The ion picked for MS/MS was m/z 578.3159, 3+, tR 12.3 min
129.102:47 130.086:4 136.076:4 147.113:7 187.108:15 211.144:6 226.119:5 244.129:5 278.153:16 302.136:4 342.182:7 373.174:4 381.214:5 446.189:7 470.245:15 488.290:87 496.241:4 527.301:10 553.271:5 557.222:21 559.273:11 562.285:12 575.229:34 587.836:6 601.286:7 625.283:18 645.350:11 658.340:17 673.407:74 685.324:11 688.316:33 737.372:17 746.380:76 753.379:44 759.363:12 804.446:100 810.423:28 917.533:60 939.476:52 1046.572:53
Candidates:
1. LKSDDKELMGKPLMK - 0.99
Mods: none | Matched intensity: 65% | Bond coverage: 11 of 14 | Source protein: Elongation factor Tu, chloroplastic (PPAR00522_LOCUS3207, A0A6U0UDS7) | Position in protein: 307-321 | Order taken from the database: S3-D4, G10-K11, P12-L13
Assignments: 129.102 [y1-H2O] | 130.086 [y1-NH3] | 147.113 [y1] | 211.144 [internal PL] | 244.129 [internal DK] | 278.153 [y2] | 342.182 [internal PLM] | 373.174 [internal DKE] | 446.189 [internal KSDD] | 488.290 [y4] | 559.273 [b5] | 587.836 [y10 2+] | 645.350 [y11 2+] | 673.407 [y6] | 737.372 [y13-H2O 2+] | 746.380 [y13 2+] | 804.446 [y7] | 810.423 [y14 2+] | 917.533 [y8] | 1046.572 [y9]

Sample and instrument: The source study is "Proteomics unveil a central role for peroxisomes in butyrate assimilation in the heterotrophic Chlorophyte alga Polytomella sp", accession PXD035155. Sample source (organism): Polytomella sp. SAG 198.80. Sample details: strain: SAG 198.80; material: cells; medium: HBP medium with butyrate (1 gC/L); time: exponential growth phase. Peptides were produced with trypsin as the protease. Measured on Q Exactive HF.